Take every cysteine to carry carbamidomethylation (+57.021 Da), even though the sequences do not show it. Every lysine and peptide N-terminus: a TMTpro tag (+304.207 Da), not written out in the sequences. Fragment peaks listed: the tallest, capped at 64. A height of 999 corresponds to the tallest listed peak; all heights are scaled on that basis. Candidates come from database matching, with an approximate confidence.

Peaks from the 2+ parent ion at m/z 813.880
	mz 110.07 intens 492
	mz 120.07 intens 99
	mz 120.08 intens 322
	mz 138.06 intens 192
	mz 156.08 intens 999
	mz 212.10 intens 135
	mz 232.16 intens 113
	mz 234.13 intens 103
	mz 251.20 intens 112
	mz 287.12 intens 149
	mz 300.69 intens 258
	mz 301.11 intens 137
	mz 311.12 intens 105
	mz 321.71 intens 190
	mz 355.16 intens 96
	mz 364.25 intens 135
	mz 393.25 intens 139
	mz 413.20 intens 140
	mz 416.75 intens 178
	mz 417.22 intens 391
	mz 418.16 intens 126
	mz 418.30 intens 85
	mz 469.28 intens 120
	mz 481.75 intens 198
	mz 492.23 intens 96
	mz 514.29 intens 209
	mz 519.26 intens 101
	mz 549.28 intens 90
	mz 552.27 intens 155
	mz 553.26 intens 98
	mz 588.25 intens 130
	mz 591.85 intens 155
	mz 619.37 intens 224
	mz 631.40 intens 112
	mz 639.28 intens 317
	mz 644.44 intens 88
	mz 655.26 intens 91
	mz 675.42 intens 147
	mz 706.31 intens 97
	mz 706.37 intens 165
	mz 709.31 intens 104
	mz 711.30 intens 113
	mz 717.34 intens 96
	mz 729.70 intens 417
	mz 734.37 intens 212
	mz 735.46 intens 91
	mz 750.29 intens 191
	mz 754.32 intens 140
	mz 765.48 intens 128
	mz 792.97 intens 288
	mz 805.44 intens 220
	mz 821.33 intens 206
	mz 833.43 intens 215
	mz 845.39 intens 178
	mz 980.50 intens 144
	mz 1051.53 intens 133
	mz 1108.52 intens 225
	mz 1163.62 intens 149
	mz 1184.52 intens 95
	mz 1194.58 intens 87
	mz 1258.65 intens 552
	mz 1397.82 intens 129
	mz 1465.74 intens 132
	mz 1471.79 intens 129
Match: EDANVFASAMMH (confidence 0.99)
Bond coverage: 8 of 11
Precursor neutral mass: 1625.745 Da
Cleavage: one end was not made by the enzyme
Residues whose order the peaks leave open: E1-D2, A3-N4, S8-A9
Matched peaks: Imm-H (110.07), Imm-F (120.08), y1 (156.08), y2 (287.12), internal DAN (301.11), y3 (418.16), b2 (549.28), y11-H2O^2 (588.25), a4 (706.37), b4-NH3 (717.34), b4 (734.37), b5 (833.43), b6 (980.50), b7 (1051.53)

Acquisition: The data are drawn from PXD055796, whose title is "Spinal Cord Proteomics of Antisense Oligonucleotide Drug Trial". Species: Homo sapiens. For digestion, trypsin was used. The fragmentation method was HCD, and the measurements were made on Orbitrap Astral.